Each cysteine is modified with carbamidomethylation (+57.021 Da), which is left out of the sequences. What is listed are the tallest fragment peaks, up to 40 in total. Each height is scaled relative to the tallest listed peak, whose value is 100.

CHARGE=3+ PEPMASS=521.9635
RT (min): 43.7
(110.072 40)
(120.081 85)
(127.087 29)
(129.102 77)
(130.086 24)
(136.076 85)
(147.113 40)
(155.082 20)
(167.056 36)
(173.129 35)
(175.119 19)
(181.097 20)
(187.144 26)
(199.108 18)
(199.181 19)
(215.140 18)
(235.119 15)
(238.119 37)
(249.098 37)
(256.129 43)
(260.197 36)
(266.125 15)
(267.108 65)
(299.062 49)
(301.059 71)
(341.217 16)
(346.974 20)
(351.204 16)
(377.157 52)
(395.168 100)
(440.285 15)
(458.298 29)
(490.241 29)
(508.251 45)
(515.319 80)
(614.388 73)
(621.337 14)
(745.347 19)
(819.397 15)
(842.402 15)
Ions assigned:
immonium H	110.072
int(GP-CO)	127.087
y(1)-H2O	129.102
y(1)-NH3	130.086
y(1)	147.113
int(GP)	155.082
int(PT-H2O)	181.097
int(TL-CO)	187.144
int(PT)	199.108
int(TL)	215.140
int(GPT-H2O)	238.119
b(2)-H2O	249.098
int(GPT)	256.129
y(2)	260.197
int(HQ)	266.125
b(2)	267.108
b(3)-H2O	377.157
b(3)	395.168
y(4)-H2O	440.285
y(4)	458.298
b(4)-H2O	490.241
b(4)	508.251
y(5)	515.319
y(6)	614.388
b(5)	621.337
b(7)-H2O	819.397
Proposed peptide: EHQIIDTLVGPTLK
Estimated confidence: secure
Alternatives: n/a
Chemical formula: C70H118N18O22; Theoretical neutral mass: 1562.8668 Da; Error: +1.2 ppm; Intensity explained: 67%; Cleavages seen: 9 of 13; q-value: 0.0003

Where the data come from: Digestion of the proteins employed trypsin. For these spectra the fragmentation method was HCD.